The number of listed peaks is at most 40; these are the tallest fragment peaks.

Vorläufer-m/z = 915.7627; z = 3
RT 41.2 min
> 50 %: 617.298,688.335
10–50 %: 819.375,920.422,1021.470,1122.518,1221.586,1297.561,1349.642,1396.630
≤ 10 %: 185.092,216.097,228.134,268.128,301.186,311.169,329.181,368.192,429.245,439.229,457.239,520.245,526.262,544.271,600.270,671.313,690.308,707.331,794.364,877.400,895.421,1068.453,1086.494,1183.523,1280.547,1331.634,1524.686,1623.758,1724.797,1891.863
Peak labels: 617.298 -> y6, 688.335 -> y7, 819.375 -> y8, 1122.518 -> y11, 920.422 -> y9, 1396.630 -> b15, 1021.470 -> y10, 1221.586 -> y12, 1297.561 -> b14, 1349.642 -> y13, 439.229 -> b6-H2O, 1623.758 -> b17, 457.239 -> b6, 1524.686 -> b16, 1724.797 -> b18, 707.331 -> b8, 329.181 -> b4, 216.097 -> b3, 228.134 -> internal VQ, 600.270 -> y6-NH3, 301.186 -> a4, 526.262 -> b7-H2O, 185.092 -> internal PS, 671.313 -> y7-NH3, 895.421 -> b10, 544.271 -> b7, 311.169 -> b4-H2O, 429.245 -> a6, 877.400 -> b10-H2O, 368.192 -> b5-H2O, 794.364 -> b9, 1183.523 -> b13, 1331.634 -> y13-H2O, 520.245 -> y5
Leading candidate: TGGLGASYSTSSNNVQVTTTMAPSSNGR (confidence 99%)
Modified residues: none | Monoisotopic mass: 2744.2671 Da | Bonds covered: 18 of 27 | Source protein: Staphylococcal secretory antigen ssaA2 (ssaA2, Q99RX4) | Protein's organism: Staphylococcus aureus | Precursor neutral mass: 2744.266 Da | Order taken from the database: T1-G3, G5-A6, S11-N13, S24-R28

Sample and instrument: Sample species: Staphylococcus aureus. Recorded for this sample: extract: insoluble protein fraction, trypsin digest. Protein cleavage by trypsin. The instrument in this experiment was Q Exactive.